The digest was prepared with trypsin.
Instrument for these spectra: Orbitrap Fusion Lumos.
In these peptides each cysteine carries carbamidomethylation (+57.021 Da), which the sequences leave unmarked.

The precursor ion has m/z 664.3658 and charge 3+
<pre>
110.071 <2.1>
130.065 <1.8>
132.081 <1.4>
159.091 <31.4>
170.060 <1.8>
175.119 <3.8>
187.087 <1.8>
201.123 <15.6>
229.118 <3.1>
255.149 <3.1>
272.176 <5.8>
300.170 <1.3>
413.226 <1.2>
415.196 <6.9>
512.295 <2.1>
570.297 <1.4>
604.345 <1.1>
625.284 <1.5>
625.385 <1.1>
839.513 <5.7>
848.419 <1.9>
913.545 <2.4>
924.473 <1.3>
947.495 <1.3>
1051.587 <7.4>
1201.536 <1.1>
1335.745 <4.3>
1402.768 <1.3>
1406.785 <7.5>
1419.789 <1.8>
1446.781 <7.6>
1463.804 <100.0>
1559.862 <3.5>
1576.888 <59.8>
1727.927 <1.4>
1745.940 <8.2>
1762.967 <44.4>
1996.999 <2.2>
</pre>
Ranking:
  DIWLGAQRPDTLLTHVR - confident
Chemical formula: C89H143N27O25
Mass error: +0.4 ppm
Intensity explained: 92%
Observed mass: 1990.076 Da
Annotated peaks: y1 175.12, y4 512.30, y7 839.51, y9 1051.59, y10^2 604.35, y11 1335.75, y12 1406.79, y13 1463.80, y14 1576.89, y15 1762.97, b2 229.12, b3 415.20, y13-NH3 1446.78, y14-NH3 1559.86, y15-NH3 1745.94, a2 201.12, internal-IW-CO 272.18, internal-IW 300.17, internal-GAQR 413.23, immonium H 110.07, immonium W 159.09